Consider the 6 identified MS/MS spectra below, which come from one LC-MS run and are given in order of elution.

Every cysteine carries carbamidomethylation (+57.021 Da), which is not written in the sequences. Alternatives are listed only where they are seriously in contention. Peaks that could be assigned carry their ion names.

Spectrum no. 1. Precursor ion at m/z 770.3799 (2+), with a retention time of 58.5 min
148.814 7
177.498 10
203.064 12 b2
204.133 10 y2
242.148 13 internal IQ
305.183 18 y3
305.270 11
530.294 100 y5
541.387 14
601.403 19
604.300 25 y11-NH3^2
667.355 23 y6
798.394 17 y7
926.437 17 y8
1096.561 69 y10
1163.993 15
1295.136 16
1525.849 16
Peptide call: SDIQGLQMHPQTGK
Match confidence: 99%
Mods: none | Molecular formula: C64H106N20O22S | Precursor mass error: -3.8 ppm | Precursor neutral mass: 1538.745 Da

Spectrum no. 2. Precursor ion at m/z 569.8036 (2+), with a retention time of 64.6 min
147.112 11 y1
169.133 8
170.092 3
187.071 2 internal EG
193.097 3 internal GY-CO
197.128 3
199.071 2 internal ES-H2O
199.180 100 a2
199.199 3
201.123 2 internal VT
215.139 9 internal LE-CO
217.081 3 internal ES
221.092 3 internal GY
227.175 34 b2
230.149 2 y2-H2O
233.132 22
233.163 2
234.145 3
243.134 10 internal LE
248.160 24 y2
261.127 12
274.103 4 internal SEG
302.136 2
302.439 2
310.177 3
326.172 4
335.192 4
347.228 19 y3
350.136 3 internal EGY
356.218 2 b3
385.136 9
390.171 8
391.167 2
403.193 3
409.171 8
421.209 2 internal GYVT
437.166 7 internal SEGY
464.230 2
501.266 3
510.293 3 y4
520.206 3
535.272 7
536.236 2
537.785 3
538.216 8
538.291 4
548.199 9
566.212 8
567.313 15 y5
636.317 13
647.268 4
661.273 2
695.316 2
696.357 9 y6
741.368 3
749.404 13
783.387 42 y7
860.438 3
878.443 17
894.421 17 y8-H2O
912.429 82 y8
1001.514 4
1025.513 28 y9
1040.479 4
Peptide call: ILESEGYVTK
Match confidence: 99%
Mods: none | Molecular formula: C51H83N11O18 | Precursor mass error: +0.8 ppm | Precursor neutral mass: 1137.593 Da
Probably mixed in: M[Oxidation]LELTAETSK/2 at m/z 569.79, with y2 234.145, b2 261.127, y3 335.192, b3 390.171, y5 535.272, y6 636.317, y7 749.404, y8 878.443

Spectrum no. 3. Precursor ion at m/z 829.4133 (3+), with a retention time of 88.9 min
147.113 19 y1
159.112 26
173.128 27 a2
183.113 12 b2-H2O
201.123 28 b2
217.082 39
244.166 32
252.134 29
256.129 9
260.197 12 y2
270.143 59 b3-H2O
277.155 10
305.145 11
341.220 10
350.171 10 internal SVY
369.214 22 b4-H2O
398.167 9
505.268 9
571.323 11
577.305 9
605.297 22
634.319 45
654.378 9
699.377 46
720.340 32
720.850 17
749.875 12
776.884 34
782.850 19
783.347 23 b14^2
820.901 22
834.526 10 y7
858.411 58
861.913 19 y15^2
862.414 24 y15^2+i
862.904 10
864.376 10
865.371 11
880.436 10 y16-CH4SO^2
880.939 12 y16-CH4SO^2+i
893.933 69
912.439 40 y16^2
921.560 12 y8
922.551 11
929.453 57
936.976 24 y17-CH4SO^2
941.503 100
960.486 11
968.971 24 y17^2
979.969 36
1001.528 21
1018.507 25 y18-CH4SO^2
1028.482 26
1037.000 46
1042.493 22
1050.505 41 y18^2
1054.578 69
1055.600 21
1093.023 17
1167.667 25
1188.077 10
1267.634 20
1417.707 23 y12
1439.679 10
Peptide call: LSSVYLTGTM[Oxidation]HDEDSPNHLILK
Match confidence: 90%
Mods: oxidation on M10 | Molecular formula: C108H172N28O37S | Precursor mass error: +0.9 ppm | Precursor neutral mass: 2485.218 Da
Probably mixed in: VGSTM[Oxidation]IILEGAGGAAAPK/2 at m/z 829.94, with y2 244.166, y7 571.323, b6 605.297, y9 699.377, y11 941.503

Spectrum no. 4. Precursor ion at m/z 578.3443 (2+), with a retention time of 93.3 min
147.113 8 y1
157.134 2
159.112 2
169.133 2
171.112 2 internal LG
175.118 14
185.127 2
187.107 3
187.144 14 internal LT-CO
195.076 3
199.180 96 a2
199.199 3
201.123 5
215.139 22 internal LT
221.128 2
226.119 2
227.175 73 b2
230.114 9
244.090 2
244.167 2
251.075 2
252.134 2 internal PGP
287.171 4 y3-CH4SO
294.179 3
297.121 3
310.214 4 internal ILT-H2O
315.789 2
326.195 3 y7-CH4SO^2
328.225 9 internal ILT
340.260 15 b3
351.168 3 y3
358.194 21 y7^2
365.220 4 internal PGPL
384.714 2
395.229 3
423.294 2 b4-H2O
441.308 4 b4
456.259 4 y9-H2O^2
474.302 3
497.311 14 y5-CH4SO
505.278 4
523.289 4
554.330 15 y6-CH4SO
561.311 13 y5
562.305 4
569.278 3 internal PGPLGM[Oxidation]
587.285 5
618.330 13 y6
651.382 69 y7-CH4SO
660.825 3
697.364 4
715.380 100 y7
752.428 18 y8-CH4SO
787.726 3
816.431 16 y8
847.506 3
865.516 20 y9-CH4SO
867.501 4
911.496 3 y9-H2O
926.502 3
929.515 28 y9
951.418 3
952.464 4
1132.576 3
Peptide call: IILTPGPLGM[Oxidation]K
Match confidence: 99%
Mods: oxidation on M10 | Molecular formula: C53H94N12O14S | Precursor mass error: +0.6 ppm | Precursor neutral mass: 1154.674 Da

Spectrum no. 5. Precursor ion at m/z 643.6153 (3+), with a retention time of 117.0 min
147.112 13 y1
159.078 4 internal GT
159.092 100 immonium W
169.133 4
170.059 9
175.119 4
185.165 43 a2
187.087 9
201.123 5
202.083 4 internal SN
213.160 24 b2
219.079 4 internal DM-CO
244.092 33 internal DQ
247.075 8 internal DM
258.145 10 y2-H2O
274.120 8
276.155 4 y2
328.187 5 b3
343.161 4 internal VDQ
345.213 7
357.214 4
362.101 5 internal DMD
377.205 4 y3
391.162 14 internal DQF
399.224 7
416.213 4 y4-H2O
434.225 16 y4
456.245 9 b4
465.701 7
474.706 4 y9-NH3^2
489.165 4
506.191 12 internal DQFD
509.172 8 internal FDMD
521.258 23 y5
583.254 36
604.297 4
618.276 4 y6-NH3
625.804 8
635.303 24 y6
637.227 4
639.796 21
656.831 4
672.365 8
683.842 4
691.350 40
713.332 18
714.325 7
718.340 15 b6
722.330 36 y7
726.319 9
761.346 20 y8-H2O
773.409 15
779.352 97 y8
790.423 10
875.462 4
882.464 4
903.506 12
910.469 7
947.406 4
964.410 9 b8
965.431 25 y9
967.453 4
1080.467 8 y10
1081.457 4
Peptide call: LVDQFDMDWGSNSGTEK
Match confidence: 99%
Mods: none | Molecular formula: C82H121N21O31S | Precursor mass error: -0.9 ppm | Precursor neutral mass: 1927.824 Da

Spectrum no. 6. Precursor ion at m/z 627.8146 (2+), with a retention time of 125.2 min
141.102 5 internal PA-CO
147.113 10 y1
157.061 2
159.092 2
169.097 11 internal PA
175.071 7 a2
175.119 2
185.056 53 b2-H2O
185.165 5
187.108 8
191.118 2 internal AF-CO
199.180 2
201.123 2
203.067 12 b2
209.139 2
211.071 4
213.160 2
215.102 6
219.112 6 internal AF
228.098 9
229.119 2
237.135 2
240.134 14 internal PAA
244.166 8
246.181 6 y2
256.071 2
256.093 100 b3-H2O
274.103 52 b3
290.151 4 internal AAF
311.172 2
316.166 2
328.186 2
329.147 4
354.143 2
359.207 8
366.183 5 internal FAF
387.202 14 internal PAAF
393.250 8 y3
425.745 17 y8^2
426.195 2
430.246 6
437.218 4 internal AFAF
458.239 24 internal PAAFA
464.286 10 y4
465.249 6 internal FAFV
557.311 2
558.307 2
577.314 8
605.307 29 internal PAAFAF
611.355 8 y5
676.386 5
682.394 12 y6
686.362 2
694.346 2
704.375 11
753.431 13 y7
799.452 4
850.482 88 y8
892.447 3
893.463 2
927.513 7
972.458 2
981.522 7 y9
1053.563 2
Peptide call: DSAMPAAFAFVK
Match confidence: 99%
Mods: none | Molecular formula: C58H87N13O16S | Precursor mass error: +2.6 ppm | Precursor neutral mass: 1253.615 Da
Probably mixed in: DVIGAIQGWAPK/2 at m/z 627.85, with b2 215.102, y2 244.166, b3 328.186, y5 558.307, y6 686.362, y7 799.452

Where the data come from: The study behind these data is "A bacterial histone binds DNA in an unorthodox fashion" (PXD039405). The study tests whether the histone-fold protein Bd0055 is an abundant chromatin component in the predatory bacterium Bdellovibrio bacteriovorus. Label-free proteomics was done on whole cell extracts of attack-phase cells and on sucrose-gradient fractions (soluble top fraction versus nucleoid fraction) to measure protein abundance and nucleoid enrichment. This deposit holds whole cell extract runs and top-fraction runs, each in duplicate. Conditions of this sample: organism: Bdellovibrio bacteriovorus; material: cells; extract: whole cell extract; method: Q Exactive, HCD, 120 min gradient. Digestion enzyme: trypsin. Fragmentation mode: HCD.